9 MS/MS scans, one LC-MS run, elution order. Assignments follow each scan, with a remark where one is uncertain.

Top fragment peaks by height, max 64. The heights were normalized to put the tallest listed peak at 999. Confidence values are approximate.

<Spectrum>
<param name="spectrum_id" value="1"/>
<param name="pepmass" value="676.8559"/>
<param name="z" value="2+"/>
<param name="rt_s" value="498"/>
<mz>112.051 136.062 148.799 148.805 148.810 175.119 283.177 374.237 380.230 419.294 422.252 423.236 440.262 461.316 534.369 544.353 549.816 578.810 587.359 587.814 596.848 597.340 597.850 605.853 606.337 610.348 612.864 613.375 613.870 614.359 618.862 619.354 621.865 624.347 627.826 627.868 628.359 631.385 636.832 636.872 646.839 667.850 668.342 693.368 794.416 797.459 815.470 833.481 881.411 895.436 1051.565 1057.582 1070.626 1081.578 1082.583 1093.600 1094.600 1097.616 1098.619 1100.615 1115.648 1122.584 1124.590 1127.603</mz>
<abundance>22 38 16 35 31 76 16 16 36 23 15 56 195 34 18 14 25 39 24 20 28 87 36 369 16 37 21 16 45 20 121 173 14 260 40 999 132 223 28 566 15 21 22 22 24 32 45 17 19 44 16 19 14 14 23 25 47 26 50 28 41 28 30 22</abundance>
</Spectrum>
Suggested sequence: [TMTpro]-RTS[Phospho]PSPPAR (prob. 95%)
Theoretical neutral mass: 1351.6934 Da
Matched intensity: 45%
Protein's organism: Mus musculus
Neutral mass: 1351.697 Da
Peak annotations: 175.119 y1, 422.252 y4-H2O, 423.236 y4-NH3, 440.262 y4, 461.316 b1, 534.369 a2, 544.353 b2-H2O, 606.337 y6-H2O, 624.347 y6, 627.868 p-H3PO4 2+, 631.385 b3-H3PO4, 667.850 p-H2O 2+, 668.342 p-NH3 2+, 693.368 y7-H3PO4, 794.416 y8-H3PO4, 815.470 b5-H3PO4, 895.436 b5-H2O

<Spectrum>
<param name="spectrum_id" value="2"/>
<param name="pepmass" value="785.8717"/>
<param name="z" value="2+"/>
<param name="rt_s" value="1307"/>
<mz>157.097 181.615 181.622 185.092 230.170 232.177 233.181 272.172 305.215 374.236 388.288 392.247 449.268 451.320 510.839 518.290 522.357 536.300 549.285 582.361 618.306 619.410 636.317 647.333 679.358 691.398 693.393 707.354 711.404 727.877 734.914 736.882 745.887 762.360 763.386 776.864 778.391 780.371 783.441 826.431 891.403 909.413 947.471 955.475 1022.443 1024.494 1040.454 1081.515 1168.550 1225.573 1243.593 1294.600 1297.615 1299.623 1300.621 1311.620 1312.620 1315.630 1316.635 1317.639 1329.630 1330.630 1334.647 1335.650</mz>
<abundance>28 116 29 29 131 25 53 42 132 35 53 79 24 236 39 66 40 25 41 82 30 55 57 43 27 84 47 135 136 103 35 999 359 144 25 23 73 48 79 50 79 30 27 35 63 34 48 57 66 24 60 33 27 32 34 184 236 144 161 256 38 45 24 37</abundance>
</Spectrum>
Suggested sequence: [TMTpro]-SGS[Phospho]EDEMK[TMTpro] (prob. 99%)
Theoretical neutral mass: 1569.7243 Da
Matched intensity: 41%
Protein's organism: Mus musculus
Neutral mass: 1569.729 Da
Peak annotations: 305.215 tag ion, 392.247 b1, 449.268 b2, 451.320 y1, 518.290 b3-H3PO4, 582.361 y2, 647.333 b4-H3PO4, 693.393 y3-H2O, 711.404 y3, 736.882 p-H3PO4 2+, 762.360 b5-H3PO4, 776.864 p-H2O 2+, 826.431 y4, 891.403 b6-H3PO4, 955.475 y5, 1022.443 b7-H3PO4, 1024.494 y6-H3PO4, 1081.515 y7-H3PO4

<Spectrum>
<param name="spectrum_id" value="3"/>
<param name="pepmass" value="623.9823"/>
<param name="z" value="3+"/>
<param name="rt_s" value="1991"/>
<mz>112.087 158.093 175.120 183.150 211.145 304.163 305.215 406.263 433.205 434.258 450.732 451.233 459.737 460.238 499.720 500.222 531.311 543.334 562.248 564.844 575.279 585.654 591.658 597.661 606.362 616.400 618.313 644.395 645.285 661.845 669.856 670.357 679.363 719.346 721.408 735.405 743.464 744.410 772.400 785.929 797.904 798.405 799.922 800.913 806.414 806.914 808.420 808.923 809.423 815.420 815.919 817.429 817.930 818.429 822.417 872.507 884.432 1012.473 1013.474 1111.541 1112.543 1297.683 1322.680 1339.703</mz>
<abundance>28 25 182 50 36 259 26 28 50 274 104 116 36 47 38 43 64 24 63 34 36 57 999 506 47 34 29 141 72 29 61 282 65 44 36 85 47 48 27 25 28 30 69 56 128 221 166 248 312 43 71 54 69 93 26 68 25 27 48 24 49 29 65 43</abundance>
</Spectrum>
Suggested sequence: [TMTpro]-EPIVEVRT[Phospho]EEER (prob. 99%)
Theoretical neutral mass: 1868.9206 Da
Matched intensity: 28%
Protein's organism: Mus musculus
Neutral mass: 1868.925 Da
Peak annotations: 112.087 imm R-NH3, 158.093 y1-NH3, 175.120 y1, 304.163 y2, 305.215 tag ion, 406.263 a1, 433.205 y3, 434.258 b1, 450.732 y7-H3PO4 2+, 451.233 y7-H3PO4 2+ isotope, 499.720 y7 2+, 500.222 y7 2+ isotope, 531.311 b2, 562.248 y4, 616.400 a3, 618.313 p-NH3 3+, 644.395 b3, 645.285 y5-H3PO4, 669.856 y11-H3PO4 2+, 743.464 b4, 872.507 b5

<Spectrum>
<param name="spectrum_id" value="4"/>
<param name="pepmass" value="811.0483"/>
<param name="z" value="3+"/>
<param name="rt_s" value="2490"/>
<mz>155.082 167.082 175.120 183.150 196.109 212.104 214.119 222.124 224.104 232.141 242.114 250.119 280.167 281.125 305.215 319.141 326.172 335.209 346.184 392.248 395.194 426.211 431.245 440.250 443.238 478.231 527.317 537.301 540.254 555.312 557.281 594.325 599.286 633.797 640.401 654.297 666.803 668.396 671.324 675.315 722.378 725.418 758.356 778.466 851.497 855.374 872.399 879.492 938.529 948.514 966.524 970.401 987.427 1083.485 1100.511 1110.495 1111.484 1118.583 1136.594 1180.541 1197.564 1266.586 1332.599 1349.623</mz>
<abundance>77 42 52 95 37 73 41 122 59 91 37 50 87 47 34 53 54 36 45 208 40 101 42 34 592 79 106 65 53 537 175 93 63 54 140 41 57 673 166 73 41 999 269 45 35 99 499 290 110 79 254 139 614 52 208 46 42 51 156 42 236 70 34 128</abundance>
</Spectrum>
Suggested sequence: [TMTpro]-SYLGPGSTS[Phospho]PLDNSNNPNGR (prob. 98%)
Theoretical neutral mass: 2430.1137 Da
Matched intensity: 86%
Protein's organism: Mus musculus
Neutral mass: 2430.123 Da
Peak annotations: 155.082 GP internal, 175.120 y1, 212.104 NP internal, 222.124 y4 2+, 224.104 PGS-H2O internal, 232.141 y2, 242.114 PGS internal, 305.215 tag ion, 326.172 PLD internal, 346.184 y3, 392.248 b1, 426.211 y4-NH3, 443.238 y4, 527.317 a2, 537.301 b2-H2O, 540.254 y5-NH3, 555.312 b2, 557.281 y5, 599.286 y11 2+, 633.797 y12-H3PO4 2+, 640.401 a3, 654.297 y6-NH3, 668.396 b3, 671.324 y6, 725.418 b4, 758.356 y7, 851.497 a6, 855.374 y8-NH3, 872.399 y8, 879.492 b6, 938.529 a7, 948.514 b7-H2O, 966.524 b7, 970.401 y9-NH3, 987.427 y9, 1083.485 y10-NH3, 1100.511 y10, 1136.594 b9-H3PO4, 1180.541 y11-NH3, 1197.564 y11, 1266.586 y12-H3PO4

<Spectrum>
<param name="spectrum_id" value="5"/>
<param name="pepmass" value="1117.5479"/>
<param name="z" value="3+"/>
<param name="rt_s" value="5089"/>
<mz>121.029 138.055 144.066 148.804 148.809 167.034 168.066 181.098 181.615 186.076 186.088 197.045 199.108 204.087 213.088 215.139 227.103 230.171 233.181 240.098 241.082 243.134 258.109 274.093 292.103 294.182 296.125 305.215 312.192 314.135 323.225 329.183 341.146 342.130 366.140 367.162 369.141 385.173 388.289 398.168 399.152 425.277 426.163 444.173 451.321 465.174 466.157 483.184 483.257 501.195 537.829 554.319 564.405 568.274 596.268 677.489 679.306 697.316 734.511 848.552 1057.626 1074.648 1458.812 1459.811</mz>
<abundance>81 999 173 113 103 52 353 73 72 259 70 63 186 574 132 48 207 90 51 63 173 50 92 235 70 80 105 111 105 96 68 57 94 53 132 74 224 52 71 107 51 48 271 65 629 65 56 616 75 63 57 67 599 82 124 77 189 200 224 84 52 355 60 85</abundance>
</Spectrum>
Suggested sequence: [Acetyl]-S[Phospho]EQGGLTPTILEEGQTEPESAPENGILK[TMTpro] (prob. 70%) or [Acetyl]-SEQGGLT[Phospho]PTILEEGQTEPESAPENGILK[TMTpro] (prob. 15%)
The peaks do not settle the modification site.
Protein's organism: Mus musculus
Neutral mass: 3349.622 Da
Peak annotations, taking the likeliest candidate: 241.082 b2-H3PO4, 294.182 LTP-H2O internal, 296.125 PES-H2O internal, 305.215 tag ion, 312.192 LTP internal, 314.135 PES internal, 329.183 GGLT internal, 341.146 PEN internal, 369.141 b3-H3PO4, 385.173 PESA internal, 398.168 PENG internal, 425.277 PTIL internal, 426.163 b4-H3PO4, 444.173 EEGQ internal, 451.321 y1, 483.184 b5-H3PO4, 537.829 y7 2+, 554.319 PTILE internal, 564.405 y2, 596.268 b6-H3PO4, 677.489 y3, 697.316 b7-H3PO4, 734.511 y4, 848.552 y5, 1057.626 y7-NH3, 1074.648 y7, 1458.812 y11, 1459.811 y11 isotope

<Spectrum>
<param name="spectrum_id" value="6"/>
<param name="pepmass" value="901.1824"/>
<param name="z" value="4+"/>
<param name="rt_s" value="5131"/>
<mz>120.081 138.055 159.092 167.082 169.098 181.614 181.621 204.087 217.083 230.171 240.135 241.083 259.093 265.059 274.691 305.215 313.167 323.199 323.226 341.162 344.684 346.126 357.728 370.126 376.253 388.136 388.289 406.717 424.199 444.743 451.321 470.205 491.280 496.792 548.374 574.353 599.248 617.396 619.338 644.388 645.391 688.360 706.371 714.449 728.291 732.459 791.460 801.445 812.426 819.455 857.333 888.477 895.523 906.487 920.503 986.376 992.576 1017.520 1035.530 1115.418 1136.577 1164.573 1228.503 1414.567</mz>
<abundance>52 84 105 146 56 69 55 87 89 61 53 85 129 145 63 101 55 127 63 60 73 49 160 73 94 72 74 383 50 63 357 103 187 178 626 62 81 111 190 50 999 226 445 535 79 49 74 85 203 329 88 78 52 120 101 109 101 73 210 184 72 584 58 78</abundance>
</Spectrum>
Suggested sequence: [TMTpro]-ADQSISEEPGWEEEEEELEGIVPS[Phospho]PK[TMTpro] (prob. 90%)
Theoretical neutral mass: 3600.6893 Da
Matched intensity: 66%
Protein's organism: Mus musculus
Neutral mass: 3600.700 Da
Peak annotations: 159.092 imm W, 217.083 SE internal, 241.083 EE-H2O internal, 259.093 EE internal, 265.059 PS[Phospho] internal, 274.691 y2 2+, 305.215 tag ion, 341.162 PGW internal, 346.126 SEE internal, 357.728 y4-H3PO4 2+, 370.126 EEE-H2O internal, 376.253 b1, 388.136 EEE internal, 406.717 y4 2+, 451.321 y1, 470.205 EPGW internal, 491.280 b2, 548.374 y2, 599.248 PGWEE internal, 617.396 y3-H3PO4, 619.338 b3, 688.360 b4-H2O, 706.371 b4, 714.449 y4-H3PO4, 728.291 PGWEEE internal, 791.460 a5, 801.445 b5-H2O, 812.426 y4, 819.455 b5, 888.477 b6-H2O, 906.487 b6, 1017.520 b7-H2O, 1035.530 b7, 1136.577 a8, 1164.573 b8

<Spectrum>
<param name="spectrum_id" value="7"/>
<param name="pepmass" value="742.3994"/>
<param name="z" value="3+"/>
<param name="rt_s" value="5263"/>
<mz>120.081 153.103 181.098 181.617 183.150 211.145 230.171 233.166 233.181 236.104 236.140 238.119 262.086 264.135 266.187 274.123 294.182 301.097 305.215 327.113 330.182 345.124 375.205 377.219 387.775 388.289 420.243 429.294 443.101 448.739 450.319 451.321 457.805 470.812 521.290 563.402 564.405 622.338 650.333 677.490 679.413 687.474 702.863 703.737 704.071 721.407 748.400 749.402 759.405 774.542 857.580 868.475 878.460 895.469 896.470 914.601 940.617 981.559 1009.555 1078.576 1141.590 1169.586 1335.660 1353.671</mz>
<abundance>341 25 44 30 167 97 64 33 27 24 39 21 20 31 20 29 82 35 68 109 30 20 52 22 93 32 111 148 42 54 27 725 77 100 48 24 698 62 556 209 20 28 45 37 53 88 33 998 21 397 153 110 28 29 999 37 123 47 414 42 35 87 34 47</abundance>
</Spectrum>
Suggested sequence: [TMTpro]-DTEVFIC[Carbamidomethyl]TT[Phospho]PLLK[TMTpro] (prob. 99%)
Theoretical neutral mass: 2224.1712 Da
Matched intensity: 82%
Protein's organism: Mus musculus
Neutral mass: 2224.176 Da
Peak annotations: 120.081 imm F, 183.150 PL-CO internal, 211.145 PL internal, 262.086 C[Carbamidomethyl]T internal, 274.123 IC[Carbamidomethyl] internal, 305.215 tag ion, 387.775 y4 2+, 420.243 b1, 429.294 y5-H3PO4 2+, 443.101 C[Carbamidomethyl]TT[Phospho] internal, 451.321 y1, 521.290 b2, 564.405 y2, 622.338 a3, 650.333 b3, 677.490 y3, 721.407 a4, 749.402 b4, 774.542 y4, 857.580 y5-H3PO4, 868.475 a5, 878.460 b5-H2O, 896.470 b5, 981.559 a6, 1009.555 b6, 1141.590 a7, 1169.586 b7, 1353.671 b9-H3PO4

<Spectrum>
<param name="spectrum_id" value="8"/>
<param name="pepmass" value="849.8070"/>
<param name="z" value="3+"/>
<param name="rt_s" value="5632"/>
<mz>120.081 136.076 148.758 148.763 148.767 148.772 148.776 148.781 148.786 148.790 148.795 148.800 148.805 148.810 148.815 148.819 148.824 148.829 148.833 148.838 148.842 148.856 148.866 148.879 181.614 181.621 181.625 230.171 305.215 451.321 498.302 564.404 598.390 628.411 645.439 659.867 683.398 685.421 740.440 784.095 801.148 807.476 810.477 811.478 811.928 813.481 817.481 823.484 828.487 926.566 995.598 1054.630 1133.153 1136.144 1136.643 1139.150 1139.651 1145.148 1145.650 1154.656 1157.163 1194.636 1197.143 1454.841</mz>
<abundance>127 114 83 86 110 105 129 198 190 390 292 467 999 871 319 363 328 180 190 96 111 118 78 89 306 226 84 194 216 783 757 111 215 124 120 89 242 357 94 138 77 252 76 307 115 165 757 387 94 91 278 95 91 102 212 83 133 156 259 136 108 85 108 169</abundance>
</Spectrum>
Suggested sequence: [TMTpro]-ALRPPSS[Phospho]PGVFGALQSFK[TMTpro] (prob. 80%) or [TMTpro]-ALRPPS[Phospho]SPGVFGALQSFK[TMTpro] (prob. 10%)
The peaks do not settle the modification site.
Protein's organism: Mus musculus
Neutral mass: 2546.399 Da
Peak annotations, taking the likeliest candidate: 120.081 imm F, 305.215 tag ion, 451.321 y1, 498.302 b7-H3PO4 2+, 598.390 y2, 628.411 b3-NH3, 645.439 b3, 685.421 y3, 813.481 y4, 995.598 b7-H3PO4, 1054.630 y7, 1454.841 y11

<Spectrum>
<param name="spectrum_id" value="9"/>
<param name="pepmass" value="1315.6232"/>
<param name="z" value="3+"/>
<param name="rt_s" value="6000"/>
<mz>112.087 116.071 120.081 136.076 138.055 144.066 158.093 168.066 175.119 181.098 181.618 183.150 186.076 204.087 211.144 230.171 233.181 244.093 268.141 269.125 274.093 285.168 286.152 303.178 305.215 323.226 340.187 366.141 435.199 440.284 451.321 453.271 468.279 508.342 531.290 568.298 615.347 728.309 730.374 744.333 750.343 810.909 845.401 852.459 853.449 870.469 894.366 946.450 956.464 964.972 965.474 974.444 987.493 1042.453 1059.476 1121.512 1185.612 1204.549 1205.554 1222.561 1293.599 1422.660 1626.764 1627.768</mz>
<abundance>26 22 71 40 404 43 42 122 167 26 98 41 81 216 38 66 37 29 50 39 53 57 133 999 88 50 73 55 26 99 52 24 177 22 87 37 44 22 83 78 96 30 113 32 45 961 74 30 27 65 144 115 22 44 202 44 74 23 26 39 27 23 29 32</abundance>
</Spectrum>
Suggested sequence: [TMTpro]-YFDDEFTAQSITIT[Phospho]PPDRYDSLDPLELDQR (prob. 40%) or [TMTpro]-YFDDEFTAQS[Phospho]ITITPPDRYDSLDPLELDQR (prob. 35%) or [TMTpro]-YFDDEFTAQSIT[Phospho]ITPPDRYDSLDPLELDQR (prob. 10%)
The peaks do not settle the modification site.
Protein's organism: Mus musculus
Neutral mass: 3943.848 Da
Peak annotations, taking the likeliest candidate: 112.087 imm R-NH3, 120.081 imm F, 136.076 imm Y, 158.093 y1-NH3, 175.119 y1, 183.150 PL-CO internal, 211.144 PL internal, 244.093 DQ internal, 285.168 y2-H2O, 286.152 y2-NH3, 303.178 y2, 305.215 tag ion, 340.187 PLE internal, 435.199 DRY internal, 440.284 a1, 453.271 PLEL internal, 468.279 b1, 531.290 y4, 568.298 PLELD internal, 615.347 b2, 730.374 b3, 744.333 PPDRYD internal, 845.401 b4, 852.459 y7-H2O, 853.449 y7-NH3, 870.469 y7, 946.450 a5, 956.464 y16-NH3 2+, 964.972 y16 2+, 965.474 y16 2+ isotope, 974.444 b5, 1121.512 b6, 1185.612 y10, 1204.549 b7-H2O, 1205.554 b7-H2O isotope, 1222.561 b7, 1293.599 b8

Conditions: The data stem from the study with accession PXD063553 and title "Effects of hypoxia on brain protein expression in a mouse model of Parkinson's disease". Sample organism: Mus musculus. The study tests whether chronic continuous hypoxia (11% oxygen) prevents neurodegeneration in a mouse Parkinson's disease model made by intrastriatal injection of alpha-synuclein preformed fibrils, with alpha-synuclein monomer as the control. Substantia nigra proteomes and phosphoproteomes from four groups (monomer or fibril injection, each under normoxia or hypoxia) were quantified by TMTpro multiplexing. Digestion was done with trypsin. Fragmentation mode: HCD.